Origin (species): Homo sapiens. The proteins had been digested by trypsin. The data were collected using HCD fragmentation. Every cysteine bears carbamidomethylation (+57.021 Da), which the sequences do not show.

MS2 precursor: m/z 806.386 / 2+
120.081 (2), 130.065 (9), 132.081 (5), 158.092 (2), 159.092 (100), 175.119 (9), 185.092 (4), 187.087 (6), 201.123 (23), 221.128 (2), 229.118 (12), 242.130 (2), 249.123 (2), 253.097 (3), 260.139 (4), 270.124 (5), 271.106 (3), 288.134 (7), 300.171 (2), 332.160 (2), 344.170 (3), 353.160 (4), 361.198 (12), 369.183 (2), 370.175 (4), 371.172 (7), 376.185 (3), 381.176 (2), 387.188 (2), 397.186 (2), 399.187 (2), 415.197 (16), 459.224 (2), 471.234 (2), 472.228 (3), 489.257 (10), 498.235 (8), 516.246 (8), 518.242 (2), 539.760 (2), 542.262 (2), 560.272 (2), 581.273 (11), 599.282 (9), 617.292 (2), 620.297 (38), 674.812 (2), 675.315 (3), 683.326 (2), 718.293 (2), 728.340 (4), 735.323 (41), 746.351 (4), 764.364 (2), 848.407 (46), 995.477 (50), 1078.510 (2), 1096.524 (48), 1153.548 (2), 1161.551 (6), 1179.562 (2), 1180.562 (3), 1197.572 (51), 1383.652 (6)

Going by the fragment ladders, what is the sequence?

Taking the precursor at m/z 806.386 with its charge of 2+, we get a neutral mass of 1610.757 Da.

y series, read from the C-terminus, starting from water plus a proton (19.018):
y1 175.119: +156.101 = R
y2 361.198: +186.079 = W
y3 489.257: +128.059 = Q
y4 620.297: +131.040 = M
y5 735.323: +115.026 = D
y6 848.407: +113.084 = L/I
y7 995.477: +147.070 = F
y8 1096.524: +101.047 = T
y9 1197.572: +101.048 = T
y10 1383.652: +186.080 = W
From: last y ion; to: whole peptide (MH+); difference: 228.11 = a mass that would fit D + L/I, or E + V, or M + P

b series | from N-terminus | start H+ (1.007):
b2 229.118: +228.111 = a mass that would fit D + L/I, or E + V, or M + P
b3 415.197: +186.079 = W
b4 516.246: +101.049 = T
b5 617.292: +101.046 = T
b6 764.364: +147.072 = F

Combined: [228.111 Da]WTTFLDMQWR. These steps give only the mass of each gap. I and L are not distinguished.

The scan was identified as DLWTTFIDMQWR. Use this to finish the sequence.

228.111: DL, 228.111 by calculation
Whole peptide: calculated 1610.755 Da, measured 1610.757.

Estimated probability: 99%
Peak annotations: y1 = 175.12, y2 = 361.20, y3 = 489.26, y4 = 620.30, y5 = 735.32, y6 = 848.41, y7 = 995.48, y8 = 1096.52, y9 = 1197.57, y10 = 1383.65, b2 = 229.12, b3 = 415.20, b4 = 516.25, b5 = 617.29, b6 = 764.36, y1-NH3 = 158.09, y2-NH3 = 344.17, y3-NH3 = 472.23, y5-NH3 = 718.29, y8-H2O = 1078.51, y8-H2O++ = 539.76, y9-H2O = 1179.56, y10-H2O++ = 683.33, b3-H2O = 397.19, b6-H2O = 746.35, a2 = 201.12, int TF-CO = 221.13, int TF = 249.12, int WT-CO = 260.14, int WT-H2O = 270.12, int WT = 288.13, int LW = 300.17, int FID = 376.19, Imm-F = 120.08, Imm-W = 159.09, y9-H2O isotope = 1180.56